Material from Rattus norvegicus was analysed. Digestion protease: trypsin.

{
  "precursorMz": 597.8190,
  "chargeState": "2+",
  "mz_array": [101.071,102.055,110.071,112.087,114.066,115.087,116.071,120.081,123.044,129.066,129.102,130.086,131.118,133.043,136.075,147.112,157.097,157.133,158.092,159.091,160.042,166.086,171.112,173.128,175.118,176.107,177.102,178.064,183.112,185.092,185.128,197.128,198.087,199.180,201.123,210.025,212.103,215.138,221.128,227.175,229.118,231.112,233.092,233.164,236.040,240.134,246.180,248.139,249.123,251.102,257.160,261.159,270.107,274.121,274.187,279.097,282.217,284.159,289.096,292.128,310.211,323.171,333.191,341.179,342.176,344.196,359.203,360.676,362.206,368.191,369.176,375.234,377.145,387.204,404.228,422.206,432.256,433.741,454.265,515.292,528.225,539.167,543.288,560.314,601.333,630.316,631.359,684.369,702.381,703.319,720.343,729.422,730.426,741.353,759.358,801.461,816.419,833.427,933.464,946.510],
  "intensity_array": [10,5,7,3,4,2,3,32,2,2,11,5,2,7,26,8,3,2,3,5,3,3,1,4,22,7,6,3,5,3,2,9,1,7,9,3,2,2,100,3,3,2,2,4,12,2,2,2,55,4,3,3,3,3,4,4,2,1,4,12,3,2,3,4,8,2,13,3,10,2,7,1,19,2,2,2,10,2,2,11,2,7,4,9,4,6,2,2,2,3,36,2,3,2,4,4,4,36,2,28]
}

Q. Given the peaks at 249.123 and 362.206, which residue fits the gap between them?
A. Delta = 113.083; match: leucine or isoleucine (L/I) (residue mass 113.084).

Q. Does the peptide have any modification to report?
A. Yes, it carries carbamidomethylation on C5.

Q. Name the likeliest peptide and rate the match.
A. {"TFLLC(+57.02)QGTVR": "99%"}

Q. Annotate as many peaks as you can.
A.
175.118  y(1)
274.187  y(2)
375.234  y(3)
432.256  y(4)
560.314  y(5)
720.343  y(6)
360.676  y(6)++
833.427  y(7)
946.510  y(8)
249.123  b(2)
362.206  b(3)
158.092  y(1)-NH3
257.160  y(2)-NH3
543.288  y(5)-NH3
703.319  y(6)-NH3
231.112  b(2)-H2O
344.196  b(3)-H2O
221.128  a(2)
173.128  int. TV-CO
183.112  int. TV-H2O
199.180  int. LL-CO
201.123  int. TV
227.175  int. LL
233.164  int. FL-CO
261.159  int. FL
274.121  int. LC(+57.02)
289.096  int. C(+57.02)Q
387.204  int. LLC(+57.02)
101.071  immonium Q
112.087  immonium R-NH3
120.081  immonium F
133.043  immonium C(cam)